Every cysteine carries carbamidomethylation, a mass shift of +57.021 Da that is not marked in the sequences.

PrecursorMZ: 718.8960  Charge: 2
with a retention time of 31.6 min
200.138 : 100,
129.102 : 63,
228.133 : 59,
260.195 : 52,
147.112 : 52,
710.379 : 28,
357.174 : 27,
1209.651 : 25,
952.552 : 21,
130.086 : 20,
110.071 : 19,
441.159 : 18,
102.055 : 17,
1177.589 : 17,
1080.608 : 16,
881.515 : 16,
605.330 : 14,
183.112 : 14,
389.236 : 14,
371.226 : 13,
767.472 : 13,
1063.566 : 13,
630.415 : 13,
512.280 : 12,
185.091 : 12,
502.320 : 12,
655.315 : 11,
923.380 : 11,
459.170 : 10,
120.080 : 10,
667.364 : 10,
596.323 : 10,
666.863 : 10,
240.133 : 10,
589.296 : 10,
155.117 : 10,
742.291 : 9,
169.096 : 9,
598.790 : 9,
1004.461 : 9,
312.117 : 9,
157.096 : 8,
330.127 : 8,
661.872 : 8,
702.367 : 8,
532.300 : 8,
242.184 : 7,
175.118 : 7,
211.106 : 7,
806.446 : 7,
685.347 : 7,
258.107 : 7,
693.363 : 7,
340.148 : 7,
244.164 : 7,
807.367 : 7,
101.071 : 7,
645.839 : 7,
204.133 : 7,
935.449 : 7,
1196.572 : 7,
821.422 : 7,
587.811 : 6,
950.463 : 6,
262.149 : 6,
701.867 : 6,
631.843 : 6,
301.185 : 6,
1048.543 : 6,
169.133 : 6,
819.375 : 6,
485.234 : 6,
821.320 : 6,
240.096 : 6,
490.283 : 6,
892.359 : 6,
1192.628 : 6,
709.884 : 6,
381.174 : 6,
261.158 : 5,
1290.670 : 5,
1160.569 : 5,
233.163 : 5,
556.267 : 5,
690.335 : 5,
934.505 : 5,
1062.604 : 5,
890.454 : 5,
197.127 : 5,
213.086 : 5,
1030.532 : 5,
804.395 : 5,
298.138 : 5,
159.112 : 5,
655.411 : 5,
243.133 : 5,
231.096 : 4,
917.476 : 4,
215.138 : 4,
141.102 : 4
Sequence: NLEQANHKLEIK (prob. 0.99)
PTMs: none
Calculated mass: 1435.7783 Da
Observed mass: 1435.777 Da
Assignments:
  101.071 Imm-Q
  102.055 Imm-E
  110.071 Imm-H
  129.102 y1-H2O
  130.086 y1-NH3
  147.112 y1
  200.138 a2
  211.106 b2-NH3
  215.138 internal LE-CO
  228.133 b2
  240.096 internal EQ-H2O
  242.184 y2-H2O
  243.133 internal LE
  258.107 internal EQ
  260.195 y2
  340.148 b3-NH3
  357.174 b3
  371.226 y3-H2O
  389.236 y3
  485.234 b4
  502.320 y4
  532.300 y9-NH3++
  556.267 b5
  589.296 b10++
  596.323 y10-H2O++
  605.330 y10++
  630.415 y5
  645.839 b11++
  661.872 y11++
  709.884 precursor-H2O++
  710.379 precursor-NH3++
  767.472 y6
  807.367 b7
  881.515 y7
  952.552 y8
  1030.532 b9-H2O
  1048.543 b9
  1062.604 y9-H2O
  1080.608 y9
  1160.569 b10-NH3
  1177.589 b10
  1192.628 y10-NH3
  1209.651 y10
  1290.670 b11

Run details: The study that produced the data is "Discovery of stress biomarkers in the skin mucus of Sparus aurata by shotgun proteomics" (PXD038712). Taxonomy: Sparus aurata. The sample: material: skin mucus; treatment: hypoxia. Digest: trypsin. Measurements were performed with Q Exactive as the instrument.